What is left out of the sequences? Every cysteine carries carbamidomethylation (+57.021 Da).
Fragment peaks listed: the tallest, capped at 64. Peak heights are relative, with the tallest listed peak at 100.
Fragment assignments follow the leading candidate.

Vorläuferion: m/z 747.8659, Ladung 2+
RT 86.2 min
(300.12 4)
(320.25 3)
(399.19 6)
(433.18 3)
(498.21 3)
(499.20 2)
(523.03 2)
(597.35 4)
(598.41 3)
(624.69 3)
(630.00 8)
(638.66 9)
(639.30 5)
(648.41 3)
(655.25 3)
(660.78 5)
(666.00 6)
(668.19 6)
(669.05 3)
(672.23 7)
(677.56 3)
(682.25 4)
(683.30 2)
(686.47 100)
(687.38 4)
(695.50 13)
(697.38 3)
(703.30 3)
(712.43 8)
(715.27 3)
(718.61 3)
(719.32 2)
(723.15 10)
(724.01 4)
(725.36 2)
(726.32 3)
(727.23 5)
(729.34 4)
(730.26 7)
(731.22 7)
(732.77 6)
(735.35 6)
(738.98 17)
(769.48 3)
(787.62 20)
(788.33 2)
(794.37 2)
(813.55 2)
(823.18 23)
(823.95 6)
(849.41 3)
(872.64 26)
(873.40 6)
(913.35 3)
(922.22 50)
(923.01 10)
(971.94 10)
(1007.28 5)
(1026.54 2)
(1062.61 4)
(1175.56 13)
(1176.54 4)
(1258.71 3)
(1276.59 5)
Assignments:
y3	320.25
y4	433.18
b7	735.35
precursor-H2O++	738.98
b8	849.41
b10	1062.61
b11	1175.56
b11 isotope	1176.54
b12-H2O	1258.71
b12	1276.59
Proposed peptides:
- FCGAEGLNNVITLS [very likely]
Elemental formula: C64H103N17O22S
Precursor error: -0.8 ppm
Cleavages seen: 5 of 13
Source protein: Thiol peroxidase (tpx, P0A864)
Location: 94-107
Taxon: Escherichia coli
Precursor neutral mass: 1493.717 Da
Specificity: one end was not made by the enzyme
Stretches of unproven order: F1-L7, N9-V10, L13-S14

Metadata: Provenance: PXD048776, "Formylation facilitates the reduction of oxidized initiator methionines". Source species: Escherichia coli. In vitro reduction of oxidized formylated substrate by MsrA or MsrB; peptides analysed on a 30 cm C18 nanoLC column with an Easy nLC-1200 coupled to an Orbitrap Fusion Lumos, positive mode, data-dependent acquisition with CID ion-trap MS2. Experimental condition: method: C18 nanoLC, Orbitrap Fusion Lumos, positive mode, DDA CID. Proteins were proteolysed with trypsin. Which fragmentation method? CID. Fragment masses are of low resolution, good to about 0.5 m/z.